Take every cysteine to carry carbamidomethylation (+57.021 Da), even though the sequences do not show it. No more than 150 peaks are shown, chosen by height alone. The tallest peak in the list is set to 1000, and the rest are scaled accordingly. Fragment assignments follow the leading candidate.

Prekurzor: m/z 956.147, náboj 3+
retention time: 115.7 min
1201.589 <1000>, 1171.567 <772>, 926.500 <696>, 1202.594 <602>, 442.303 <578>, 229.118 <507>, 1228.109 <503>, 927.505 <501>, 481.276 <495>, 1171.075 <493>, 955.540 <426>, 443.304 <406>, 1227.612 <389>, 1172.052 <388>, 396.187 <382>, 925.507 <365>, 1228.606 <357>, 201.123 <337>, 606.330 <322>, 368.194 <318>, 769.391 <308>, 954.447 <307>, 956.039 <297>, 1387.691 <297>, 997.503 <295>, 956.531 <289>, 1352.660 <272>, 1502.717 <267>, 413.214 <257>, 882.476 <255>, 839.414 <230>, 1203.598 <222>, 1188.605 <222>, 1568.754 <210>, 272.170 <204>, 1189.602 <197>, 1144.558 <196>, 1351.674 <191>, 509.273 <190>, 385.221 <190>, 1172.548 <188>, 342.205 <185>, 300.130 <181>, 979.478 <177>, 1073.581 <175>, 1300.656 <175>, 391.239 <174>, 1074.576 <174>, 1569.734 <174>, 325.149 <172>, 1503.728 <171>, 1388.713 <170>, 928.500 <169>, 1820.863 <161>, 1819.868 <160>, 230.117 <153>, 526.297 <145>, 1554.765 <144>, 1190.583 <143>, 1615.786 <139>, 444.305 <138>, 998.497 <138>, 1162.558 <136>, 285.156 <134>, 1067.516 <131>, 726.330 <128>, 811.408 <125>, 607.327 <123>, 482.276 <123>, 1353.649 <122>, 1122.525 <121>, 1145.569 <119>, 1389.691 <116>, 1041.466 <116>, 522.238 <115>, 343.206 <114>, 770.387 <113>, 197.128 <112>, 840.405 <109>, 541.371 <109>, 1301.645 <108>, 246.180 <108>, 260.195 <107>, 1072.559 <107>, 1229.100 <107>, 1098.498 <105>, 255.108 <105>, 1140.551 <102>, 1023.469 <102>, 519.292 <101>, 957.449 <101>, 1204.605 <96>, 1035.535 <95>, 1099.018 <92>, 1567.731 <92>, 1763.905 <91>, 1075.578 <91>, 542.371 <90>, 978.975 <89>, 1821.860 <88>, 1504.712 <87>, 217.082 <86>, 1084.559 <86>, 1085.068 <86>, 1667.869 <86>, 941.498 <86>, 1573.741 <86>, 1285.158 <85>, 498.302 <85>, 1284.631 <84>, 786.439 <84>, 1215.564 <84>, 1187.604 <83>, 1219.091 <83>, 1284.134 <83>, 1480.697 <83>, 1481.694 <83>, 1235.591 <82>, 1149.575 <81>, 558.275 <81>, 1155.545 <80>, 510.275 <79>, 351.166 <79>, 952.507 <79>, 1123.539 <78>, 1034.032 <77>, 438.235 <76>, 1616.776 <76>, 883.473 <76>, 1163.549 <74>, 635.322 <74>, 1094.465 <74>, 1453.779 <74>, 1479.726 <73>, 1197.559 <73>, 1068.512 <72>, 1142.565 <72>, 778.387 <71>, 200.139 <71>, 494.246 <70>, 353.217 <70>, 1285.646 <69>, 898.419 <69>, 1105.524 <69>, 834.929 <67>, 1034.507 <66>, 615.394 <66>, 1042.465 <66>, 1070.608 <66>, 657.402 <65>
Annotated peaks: 260.195 y2, 391.239 y3, 519.292 y4, 606.330 y5, 769.391 y6, 882.476 y7, 997.503 y8, 1144.558 y9, 1201.589 y10, 1300.656 y11, 1387.691 y12, 1502.717 y13, 1615.786 y14, 1819.868 y16, 978.975 y17++, 1142.565 y20++, 1171.075 y21++, 1227.612 y22++, 1284.134 y23++, 300.130 b4, 413.214 b5, 526.297 b6, 1479.726 b15, 979.478 y8-H2O, 1034.507 y18-NH3++, 1162.558 y21-NH3++, 1219.091 y22-NH3++, 396.187 b5-NH3, 509.273 b6-NH3, 1122.525 b22-NH3++, 1351.674 b26-H2O++, 385.221 a5, 498.302 a6, 285.156 internal-GNL, 510.275 b6-NH3 isotope, 770.387 y6 isotope, 883.473 y7 isotope, 998.497 y8 isotope, 1145.569 y9 isotope, 1171.567 y21++ isotope, 1202.594 y10 isotope, 1203.598 y10 2nd isotope, 1204.605 y10 3rd isotope, 1228.109 y22++ isotope, 1228.606 y22++ 2nd isotope, 1229.100 y22++ 3rd isotope, 1284.631 y23++ isotope, 1503.728 y13 isotope, 1616.776 y14 isotope, 1820.863 y16 isotope, 1821.860 y16 2nd isotope
Ranked matches: {"GAGNLLGAQQHGFIDSVGFDLYSQMLK": "confident, 99%"}
Modified residues: none | Chemical formula: C128H196N34O39S | Explained intensity: 42% | Bonds covered: 19 of 26 | Protein match: Transcription-repair-coupling factor (mfd, A0ABN3ZH94) | Position in protein: 977-1003 | Species: Bacillus atrophaeus | Neutral mass: 2865.419 Da | Order not fixed by the main ion series: G1-N4, A8-Q10, G12-F13, L26-K27

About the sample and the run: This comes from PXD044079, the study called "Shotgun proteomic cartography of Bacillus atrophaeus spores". This one is from Bacillus atrophaeus ATCC 9372. Recorded for this sample: strain: ATCC 9372; material: spores; extract: SDS-PAGE single band, trypsin digest. Digested with trypsin. Source instrument: Q Exactive HF.